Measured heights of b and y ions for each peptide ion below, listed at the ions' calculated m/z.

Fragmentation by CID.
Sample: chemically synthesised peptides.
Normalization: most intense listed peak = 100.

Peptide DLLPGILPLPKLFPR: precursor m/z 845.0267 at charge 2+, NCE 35
272.172 1 y2
342.202 1 b3
419.240 1 y3
435.782 1 y7^2
439.255 1 b4
484.308 1 y8^2
496.277 3 b5
532.324 1 y4
540.850 2 y9^2
579.368 1 b11^2
597.392 1 y10^2
609.361 5 b6
625.903 1 y11^2
635.910 1 b12^2
660.419 1 y5
674.429 100 y12^2
722.445 7 b7
730.971 6 y13^2
757.472 4 y6
787.513 8 y14^2
819.497 1 b8
870.556 1 y7
932.582 1 b9
967.609 34 y8
1029.634 1 b10
1080.693 15 y9
1157.729 1 b11
1193.777 1 y10
1250.798 2 y11
1270.813 1 b12
1347.851 10 y12
1417.882 1 b13
1460.935 1 y13
1514.934 1 b14

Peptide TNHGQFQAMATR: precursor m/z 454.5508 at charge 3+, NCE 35
174.106 1 y3^2
175.119 3 y1
177.082 1 b3^2
205.593 1 b4^2
216.098 1 b2
239.626 8 y4^2
269.622 1 b5^2
275.144 5 y5^2
276.167 14 y2
339.174 6 y6^2
343.156 8 b6^2
347.204 46 y3
353.157 2 b3
407.186 48 b7^2
410.178 2 b4
412.708 18 y7^2
442.704 45 b8^2
476.737 1 y8^2
478.244 60 y4
505.248 1 y9^2
508.224 22 b9^2
538.237 14 b5
543.743 6 b10^2
549.281 100 y5
573.777 4 y10^2
594.267 2 b11^2
630.799 2 y11^2
677.340 7 y6
685.305 8 b6
813.364 5 b7
824.408 1 y7
884.401 6 b8
1015.441 1 b9

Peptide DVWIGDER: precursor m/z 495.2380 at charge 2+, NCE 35
175.119 1 y1
215.103 26 b2
295.151 1 y5^2
304.162 6 y2
388.190 80 y6^2
401.182 49 b3
419.188 5 y3
437.725 1 y7^2
476.210 89 y4
514.266 52 b4
571.287 6 b5
589.294 51 y5
686.314 4 b6
775.373 100 y6
815.357 1 b7

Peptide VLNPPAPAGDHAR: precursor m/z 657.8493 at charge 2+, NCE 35
213.160 2 b2
246.156 1 y2
327.203 4 b3
362.180 1 y7^2
383.215 4 y3
397.699 1 y8^2
424.255 2 b4
446.225 5 y9^2
494.752 100 y10^2
498.242 1 y4
521.308 1 b5
535.275 2 b11^2
551.773 29 y11^2
555.263 1 y5
570.793 1 b12^2
592.345 4 b6
608.315 2 y12^2
626.300 4 y6
689.398 1 b7
723.353 11 y7
760.435 1 b8
794.390 1 y8
817.457 1 b9
891.443 12 y9
932.484 1 b10
988.496 14 y10
1069.542 1 b11
1102.539 2 y11
1140.580 1 b12

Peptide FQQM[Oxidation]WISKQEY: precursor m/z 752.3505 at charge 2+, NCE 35
276.134 5 b2
311.124 3 y2
384.200 1 y6^2
404.193 4 b3
439.182 5 y3
477.240 1 y7^2
533.263 3 b8^2
551.228 5 b4
567.277 11 y4
597.292 19 b9^2
614.787 3 y9^2
654.309 37 y5
661.814 100 b10^2
678.816 2 y10^2
737.308 7 b5
767.393 6 y6
850.392 27 b6
937.424 9 b7
953.473 7 y7
1065.519 12 b8
1100.508 5 y8
1193.577 18 b9
1228.567 7 y9
1322.620 1 b10
1356.625 1 y10

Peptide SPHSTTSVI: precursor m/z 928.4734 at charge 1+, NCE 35
322.151 1 b3
409.183 1 b4
510.231 2 b5
520.298 1 y5
607.330 1 y6
611.278 3 b6
698.310 6 b7
744.389 100 y7
797.379 35 b8

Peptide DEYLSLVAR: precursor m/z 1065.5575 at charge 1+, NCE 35
345.224 1 y3
408.140 6 b3
458.309 2 y4
521.224 2 b4
545.341 3 y5
608.256 3 b5
658.425 3 y6
721.340 2 b6
820.409 3 b7
821.488 46 y7
891.446 1 b8
950.531 100 y8